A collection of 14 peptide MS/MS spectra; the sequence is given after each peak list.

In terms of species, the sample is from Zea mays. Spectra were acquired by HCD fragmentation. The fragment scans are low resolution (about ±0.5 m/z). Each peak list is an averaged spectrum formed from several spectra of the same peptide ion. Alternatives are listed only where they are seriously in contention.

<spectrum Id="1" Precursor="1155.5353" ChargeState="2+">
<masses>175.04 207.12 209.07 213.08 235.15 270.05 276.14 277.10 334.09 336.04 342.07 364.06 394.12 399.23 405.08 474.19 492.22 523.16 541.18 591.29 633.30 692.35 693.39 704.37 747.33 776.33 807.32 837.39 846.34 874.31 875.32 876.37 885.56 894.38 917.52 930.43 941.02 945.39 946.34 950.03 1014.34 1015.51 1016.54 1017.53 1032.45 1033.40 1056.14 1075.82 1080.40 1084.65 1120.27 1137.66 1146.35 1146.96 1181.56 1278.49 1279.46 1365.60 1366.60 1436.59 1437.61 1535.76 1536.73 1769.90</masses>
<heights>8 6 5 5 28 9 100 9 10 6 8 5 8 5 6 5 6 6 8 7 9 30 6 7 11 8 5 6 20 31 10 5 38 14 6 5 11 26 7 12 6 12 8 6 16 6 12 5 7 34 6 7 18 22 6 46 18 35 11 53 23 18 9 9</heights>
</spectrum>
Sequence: AAGPDEPHVASPTWSDTSLDTR - 0.99
Calculated mass: 2309.0560 Da
Bonds covered: 18 of 21
Peaks accounted for:
- 276.14: y2+
- 1436.59: y13+
- 1278.49: y11+
- 885.56: y16++
- 1365.60: y12+
- 1084.65: y20++
- 874.31: b9+
- 692.35: y6+
- 945.39: b10+
- 1437.61: y13+ iso1
- 846.34: a9+
- 1279.46: y11+ iso1
- 1535.76: y14+
- 1146.35: p-H2O++
- 1032.45: b11+
- 894.38: y8+
- 950.03: y17++
- 1056.14: y19++
- 1366.60: y12+ iso1
- 941.02: y17-H2O++
- 747.33: a8+
- 875.32: b9+ iso1
- 1536.73: y14+ iso1
- 1769.90: y16+
- 541.18: b6+
- 175.04: y1+
- 394.12: b5-H2O+
- 1080.40: y9+
- 946.34: b10+ iso1
- 591.29: y5+
- 523.16: b6-H2O+
- 917.52: a10+
- 1181.56: y10+
- 1120.27: y21++
- 693.39: y6+ iso1
- 837.39: y15++
- 1033.40: b11+ iso1
- 1014.34: b11-H2O+
- 807.32: y7+

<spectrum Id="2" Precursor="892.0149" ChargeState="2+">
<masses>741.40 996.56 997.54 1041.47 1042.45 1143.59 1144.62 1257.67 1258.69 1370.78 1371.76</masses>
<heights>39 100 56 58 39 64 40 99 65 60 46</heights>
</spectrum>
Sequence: ALEVLNFAALNNKPIR - 0.90
Calculated mass: 1782.0152 Da
Bonds covered: 5 of 15
Peaks accounted for:
- 996.56: y9+
- 1257.67: y11+
- 1258.69: y11+ iso1
- 1143.59: y10+
- 1370.78: y12+
- 997.54: y9+ iso1
- 1371.76: y12+ iso1
- 1144.62: y10+ iso1
- 741.40: y6+

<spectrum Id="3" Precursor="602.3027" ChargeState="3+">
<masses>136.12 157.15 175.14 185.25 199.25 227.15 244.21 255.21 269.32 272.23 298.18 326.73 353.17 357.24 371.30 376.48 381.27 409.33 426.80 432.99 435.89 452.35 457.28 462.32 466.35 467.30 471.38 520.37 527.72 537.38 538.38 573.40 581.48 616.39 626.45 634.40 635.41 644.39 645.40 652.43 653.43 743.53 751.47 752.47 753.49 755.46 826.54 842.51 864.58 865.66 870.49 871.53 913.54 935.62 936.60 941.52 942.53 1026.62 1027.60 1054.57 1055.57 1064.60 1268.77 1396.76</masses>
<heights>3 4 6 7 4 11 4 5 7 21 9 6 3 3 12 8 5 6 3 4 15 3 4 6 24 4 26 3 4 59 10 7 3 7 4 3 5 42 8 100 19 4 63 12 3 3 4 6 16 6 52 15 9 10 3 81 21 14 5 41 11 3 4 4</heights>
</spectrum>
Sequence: DDRVSAPEALVDAGHPR - 0.99
Calculated mass: 1803.8864 Da
Bonds covered: 12 of 16
Peaks accounted for:
- 652.43: y6+
- 941.52: b9+
- 751.47: y7+
- 537.38: y5+
- 870.49: b8+
- 644.39: b6+
- 1054.57: b10+
- 471.38: b9++
- 466.35: y4+
- 272.23: y2+
- 942.53: b9+ iso1
- 653.43: y6+ iso1
- 864.58: y8+
- 871.53: b8+ iso1
- 435.89: b8++
- 1026.62: a10+
- 752.47: y7+ iso1
- 371.30: b7++
- 1055.57: b10+ iso1
- 935.62: y9+
- 538.38: y5+ iso1
- 913.54: a9+
- 376.48: y7++
- 645.40: b6+ iso1
- 573.40: b5+
- 269.32: y5++
- 326.73: y6++
- 175.14: y1+
- 865.66: y8+ iso1
- 462.32: b9-H2O++
- 409.33: y3+
- 255.21: y2-NH3+
- 467.30: y4+ iso1
- 1268.77: b12+
- 1396.76: b14+
- 432.99: y8++
- 157.15: y1-H2O+
- 581.48: y11++
- 1064.60: y10+
- 936.60: y9+ iso1
- 520.37: y5-NH3+
- 426.80: b8-H2O++
- 634.40: y6-H2O+

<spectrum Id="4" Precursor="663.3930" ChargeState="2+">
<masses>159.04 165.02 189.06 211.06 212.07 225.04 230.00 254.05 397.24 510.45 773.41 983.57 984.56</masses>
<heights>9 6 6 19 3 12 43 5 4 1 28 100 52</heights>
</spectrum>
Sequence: DGGIPLLATLLSR - 0.90
Calculated mass: 1324.7715 Da
Bonds covered: 3 of 12
Peaks accounted for:
- 983.57: y9+
- 984.56: y9+ iso1
- 230.00: b3+
- 773.41: y7+

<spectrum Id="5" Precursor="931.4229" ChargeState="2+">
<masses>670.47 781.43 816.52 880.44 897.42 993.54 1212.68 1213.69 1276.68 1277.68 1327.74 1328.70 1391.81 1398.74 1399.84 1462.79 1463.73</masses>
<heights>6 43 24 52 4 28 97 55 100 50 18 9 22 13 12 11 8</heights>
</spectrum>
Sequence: AQAEADPWLVESADM[+15.9949]GR - 0.90
Calculated mass: 1860.8312 Da
Bonds covered: 6 of 16
Peaks accounted for:
- 1276.68: y11+
- 880.44: y8+
- 1277.68: y11+ iso1
- 781.43: y7+
- 993.54: y9+
- 1391.81: y12+
- 1462.79: y13+
- 1463.73: y13+ iso1

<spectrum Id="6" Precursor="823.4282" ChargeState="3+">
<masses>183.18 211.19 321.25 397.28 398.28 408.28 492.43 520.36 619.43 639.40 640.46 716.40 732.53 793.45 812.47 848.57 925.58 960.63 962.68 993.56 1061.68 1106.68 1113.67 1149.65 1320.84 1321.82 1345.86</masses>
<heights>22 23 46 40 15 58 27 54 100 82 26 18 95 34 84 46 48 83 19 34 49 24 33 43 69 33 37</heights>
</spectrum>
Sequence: DGHPLVLDLTSPVISLATC[+57.0215]ASSSK - 0.90
Calculated mass: 2467.2628 Da
Bonds covered: 9 of 23
Peaks accounted for:
- 619.43: b6+
- 732.53: b7+
- 960.63: b9+
- 639.40: y6+
- 1320.84: y13+
- 408.28: y4+
- 520.36: b5+
- 1061.68: b10+
- 925.58: y18++
- 321.25: y3+
- 993.56: y10-H2O+
- 793.45: y8-H2O+
- 1321.82: y13+ iso1
- 492.43: a5+
- 640.46: y6+ iso1
- 1106.68: y11-H2O+

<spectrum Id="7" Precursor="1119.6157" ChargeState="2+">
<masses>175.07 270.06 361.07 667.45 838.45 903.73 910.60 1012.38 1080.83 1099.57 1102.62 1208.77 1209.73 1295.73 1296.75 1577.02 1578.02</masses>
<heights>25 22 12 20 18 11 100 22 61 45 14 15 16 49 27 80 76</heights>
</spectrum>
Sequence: DTAFGAVGSHSQAVPILVSLLR - 0.90
Calculated mass: 2237.2168 Da
Bonds covered: 7 of 21
Peaks accounted for:
- 910.60: y8+
- 1577.02: y15+
- 1578.02: y15+ iso1
- 1080.83: y10+
- 1295.73: y12+
- 1296.75: y12+ iso1
- 175.07: y1+
- 1012.38: b11-H2O+
- 270.06: b3-H2O+
- 838.45: y16++
- 1208.77: y11+

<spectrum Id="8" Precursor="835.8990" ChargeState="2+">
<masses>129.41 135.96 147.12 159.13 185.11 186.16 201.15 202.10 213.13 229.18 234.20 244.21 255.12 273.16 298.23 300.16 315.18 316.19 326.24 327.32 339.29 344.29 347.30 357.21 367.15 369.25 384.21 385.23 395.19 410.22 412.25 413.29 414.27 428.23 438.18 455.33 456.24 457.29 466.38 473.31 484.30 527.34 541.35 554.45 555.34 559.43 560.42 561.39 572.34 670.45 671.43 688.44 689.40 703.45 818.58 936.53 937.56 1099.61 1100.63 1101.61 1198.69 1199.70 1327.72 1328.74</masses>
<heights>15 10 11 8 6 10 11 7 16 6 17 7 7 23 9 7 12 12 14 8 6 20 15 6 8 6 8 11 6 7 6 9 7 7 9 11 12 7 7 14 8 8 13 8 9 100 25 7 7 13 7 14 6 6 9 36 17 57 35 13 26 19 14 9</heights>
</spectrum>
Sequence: ASNAEVYTFEPDISK - 0.99
Calculated mass: 1669.7835 Da
Bonds covered: 11 of 14
Peaks accounted for:
- 559.43: y5+
- 1099.61: y9+
- 936.53: y8+
- 1100.63: y9+ iso1
- 1198.69: y10+
- 560.42: y5+ iso1
- 273.16: b3+
- 344.29: b4+
- 1199.70: y10+ iso1
- 234.20: y2+
- 937.56: y8+ iso1
- 347.30: y3+
- 326.24: b4-H2O+
- 1327.72: y11+
- 688.44: y6+
- 473.31: b5+
- 670.45: y6-H2O+
- 541.35: y5-H2O+ or y9-H2O++
- 456.24: b5-NH3+
- 455.33: b5-H2O+
- 147.12: y1+
- 1328.74: y11+ iso1
- 555.34: b6-NH3+
- 554.45: b6-H2O+
- 159.13: b2+
- 255.12: b3-H2O+
- 572.34: b6+
- 689.40: y6+ iso1

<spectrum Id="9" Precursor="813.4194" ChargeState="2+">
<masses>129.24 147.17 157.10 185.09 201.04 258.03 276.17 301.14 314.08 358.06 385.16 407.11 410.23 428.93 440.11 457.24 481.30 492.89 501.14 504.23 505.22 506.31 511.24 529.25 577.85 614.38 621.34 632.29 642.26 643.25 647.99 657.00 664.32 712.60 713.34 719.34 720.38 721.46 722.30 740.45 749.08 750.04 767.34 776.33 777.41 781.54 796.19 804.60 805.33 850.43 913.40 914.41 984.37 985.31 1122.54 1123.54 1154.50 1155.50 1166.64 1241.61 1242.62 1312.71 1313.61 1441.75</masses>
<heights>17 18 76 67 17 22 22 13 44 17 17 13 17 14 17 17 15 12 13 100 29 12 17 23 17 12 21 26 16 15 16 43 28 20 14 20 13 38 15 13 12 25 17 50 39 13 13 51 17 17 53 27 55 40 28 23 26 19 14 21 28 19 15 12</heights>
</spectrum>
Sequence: ALEASGIAHGSKPMEK - 0.99
Calculated mass: 1624.8243 Da
Bonds covered: 14 of 15
Peaks accounted for:
- 504.23: y4+
- 157.10: a2+
- 185.09: b2+
- 984.37: y9+
- 913.40: y8+
- 804.60: p-H2O++
- 776.33: y7+
- 314.08: b3+
- 657.00: y13++
- 985.31: y9+ iso1
- 721.46: y14++
- 505.22: y4+ iso1
- 1122.54: b12+
- 914.41: y8+ iso1
- 1154.50: y11+
- 632.29: y5+
- 529.25: b6+
- 1123.54: b12+ iso1
- 276.17: y2+
- 258.03: y2-H2O+
- 621.34: y12++
- 1241.61: y12+
- 719.34: y6+
- 1155.50: y11+ iso1
- 1312.71: y13+
- 147.17: y1+
- 850.43: b9+
- 577.85: y11++
- 385.16: b4+
- 457.24: y8++
- 511.24: b6-H2O+
- 642.26: b7+
- 1313.61: y13+ iso1
- 713.34: b8+
- 740.45: b15++
- 501.14: a6+
- 407.11: y3+
- 492.89: y9++
- 1441.75: y14+

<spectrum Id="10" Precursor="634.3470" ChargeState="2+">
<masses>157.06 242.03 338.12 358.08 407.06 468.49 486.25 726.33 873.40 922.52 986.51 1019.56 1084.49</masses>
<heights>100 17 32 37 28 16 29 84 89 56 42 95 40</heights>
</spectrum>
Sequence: AIPLM[+15.9949]QLFYR - 0.90
Calculated mass: 1266.6795 Da
Bonds covered: 4 of 9
Peaks accounted for:
- 157.06: a2+
- 873.40: y6+
- 726.33: y5+
- 986.51: y7+
- 338.12: y2+

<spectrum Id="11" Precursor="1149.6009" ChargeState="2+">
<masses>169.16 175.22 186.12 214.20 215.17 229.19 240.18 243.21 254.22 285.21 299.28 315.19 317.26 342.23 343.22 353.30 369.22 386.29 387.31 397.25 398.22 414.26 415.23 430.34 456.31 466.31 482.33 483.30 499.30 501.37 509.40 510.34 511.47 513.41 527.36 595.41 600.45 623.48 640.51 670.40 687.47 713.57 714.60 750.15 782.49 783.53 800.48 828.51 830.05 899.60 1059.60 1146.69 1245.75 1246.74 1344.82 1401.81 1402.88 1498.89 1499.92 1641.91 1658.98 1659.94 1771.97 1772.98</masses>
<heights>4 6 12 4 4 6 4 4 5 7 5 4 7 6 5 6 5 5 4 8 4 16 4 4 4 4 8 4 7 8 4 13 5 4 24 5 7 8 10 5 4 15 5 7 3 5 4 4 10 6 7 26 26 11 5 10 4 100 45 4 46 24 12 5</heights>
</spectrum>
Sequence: ANVELIC[+57.0215]PGVVSC[+57.0215]ADIVALAAR - 0.99
Calculated mass: 2297.1872 Da
Bonds covered: 19 of 21
Peaks accounted for:
- 1498.89: y15+
- 1658.98: y16+
- 1499.92: y15+ iso1
- 1245.75: y12+
- 1146.69: y11+
- 1659.94: y16+ iso1
- 527.36: b5+
- 414.26: b4+
- 713.57: y7+
- 510.34: b5-NH3+
- 1771.97: y17+
- 186.12: b2+
- 1246.74: y12+ iso1
- 1401.81: y14+
- 830.05: y16++
- 640.51: b6+
- 397.25: b4-NH3+
- 623.48: b6-NH3+ or y12++
- 501.37: y5+
- 285.21: b3+
- 499.30: a5+
- 1059.60: y10+
- 600.45: y6+
- 750.15: y15++
- 317.26: y3+
- 229.19: y2-NH3+
- 175.22: y1+
- 899.60: y9+
- 1772.98: y17+ iso1
- 511.47: b5-NH3+ iso1
- 1344.82: y13+
- 714.60: y7+ iso1
- 783.53: b7-NH3+
- 299.28: y3-H2O+
- 386.29: a4+
- 828.51: y8+
- 1641.91: y16-NH3+
- 1402.88: y14+ iso1
- 430.34: y4+
- 509.40: b5-H2O+
- 800.48: b7+
- 415.23: b4+ iso1
- 169.16: b2-NH3+
- 782.49: b7-H2O+

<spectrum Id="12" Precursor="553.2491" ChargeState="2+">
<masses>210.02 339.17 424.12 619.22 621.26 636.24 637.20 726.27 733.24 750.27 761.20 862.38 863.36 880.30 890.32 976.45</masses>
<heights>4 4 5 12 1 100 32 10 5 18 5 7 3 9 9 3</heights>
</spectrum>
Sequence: EPENPNSYR - 0.90
Calculated mass: 1104.4836 Da
Bonds covered: 3 of 8
Peaks accounted for:
- 636.24: y5+
- 637.20: y5+ iso1
- 750.27: y6+
- 619.22: y5-NH3+
- 862.38: y7-NH3+
- 733.24: y6-NH3+
- 210.02: b2-NH3+
- 339.17: b3-NH3+
- 863.36: y7-NH3+ iso1
- 976.45: y8+

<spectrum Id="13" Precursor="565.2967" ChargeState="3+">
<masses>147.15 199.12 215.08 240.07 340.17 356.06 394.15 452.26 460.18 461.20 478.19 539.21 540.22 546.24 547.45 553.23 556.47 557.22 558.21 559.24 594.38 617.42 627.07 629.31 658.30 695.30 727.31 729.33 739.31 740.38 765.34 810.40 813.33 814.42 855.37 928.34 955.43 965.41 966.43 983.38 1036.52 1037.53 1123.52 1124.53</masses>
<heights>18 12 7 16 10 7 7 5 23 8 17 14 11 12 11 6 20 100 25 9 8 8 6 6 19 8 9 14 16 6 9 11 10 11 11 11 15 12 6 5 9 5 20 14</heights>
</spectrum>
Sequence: AELEKPAPEATPAGNAK - 0.90
Calculated mass: 1692.8683 Da
Bonds covered: 7 of 16
Peaks accounted for:
- 557.22: y6+
- 558.21: y6+ iso1
- 460.18: y5+
- 1123.52: y12+
- 658.30: y7+
- 147.15: y1+
- 478.19: y10++
- 739.31: b7+
- 955.43: y10+
- 729.33: y8+
- 1124.53: y12+ iso1
- 539.21: y6-H2O+
- 965.41: b9+
- 765.34: b16-H2O++
- 1036.52: b10+
- 461.20: y5+ iso1
- 356.06: y8-H2O++
- 740.38: b7+ iso1
- 966.43: b9+ iso1
- 1037.53: b10+ iso1

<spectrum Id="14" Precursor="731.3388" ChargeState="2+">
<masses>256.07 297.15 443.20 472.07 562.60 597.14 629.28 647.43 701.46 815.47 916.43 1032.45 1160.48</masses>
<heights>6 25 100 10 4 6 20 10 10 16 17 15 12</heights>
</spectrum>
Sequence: DDAEDTDASVPAKK - 0.90
Calculated mass: 1460.6631 Da
Bonds covered: 5 of 13
Peaks accounted for:
- 443.20: y4+
- 629.28: y6+
- 916.43: y9+
- 815.47: y8+
- 1160.48: y11+